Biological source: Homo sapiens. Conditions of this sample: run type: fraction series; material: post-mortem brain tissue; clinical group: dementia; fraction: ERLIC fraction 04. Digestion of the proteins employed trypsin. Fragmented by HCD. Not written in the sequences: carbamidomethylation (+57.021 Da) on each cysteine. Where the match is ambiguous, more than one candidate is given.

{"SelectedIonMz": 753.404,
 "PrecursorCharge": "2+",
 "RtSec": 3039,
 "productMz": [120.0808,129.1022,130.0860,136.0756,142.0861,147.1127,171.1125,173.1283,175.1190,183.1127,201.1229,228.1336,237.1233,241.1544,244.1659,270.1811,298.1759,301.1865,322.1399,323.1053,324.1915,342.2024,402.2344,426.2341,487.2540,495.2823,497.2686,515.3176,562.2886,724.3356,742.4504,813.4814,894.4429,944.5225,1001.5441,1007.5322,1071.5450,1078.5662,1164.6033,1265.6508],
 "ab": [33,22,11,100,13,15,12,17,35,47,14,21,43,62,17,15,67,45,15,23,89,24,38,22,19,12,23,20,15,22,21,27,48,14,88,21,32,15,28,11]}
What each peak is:
- 129.1022: y1-H2O+
- 130.0860: y1-NH3+
- 136.0756: imm Y
- 142.0861: b1+
- 147.1127: y1+
- 173.1283: internal VT-CO
- 183.1127: internal VT-H2O
- 201.1229: internal VT
- 228.1336: internal NL
- 241.1544: b2+
- 244.1659: y2+
- 301.1865: y3+
- 322.1399: internal TYG
- 324.1915: b3-H2O+
- 342.2024: b3+
- 402.2344: y4+
- 487.2540: b4-H2O+
- 515.3176: y5+
- 562.2886: b5+
- 742.4504: y7+
- 813.4814: y8+
- 944.5225: y9+
- 1001.5441: y10+
- 1164.6033: y11+
- 1265.6508: y12+
Ranked matches:
1) [Acetyl]-VVTYGMANLLTGPK - very high
PTMs: acetylation on the N-terminus; Elemental formula: C68H112N16O20S; Intensity explained: 65%; Protein's organism: Homo sapiens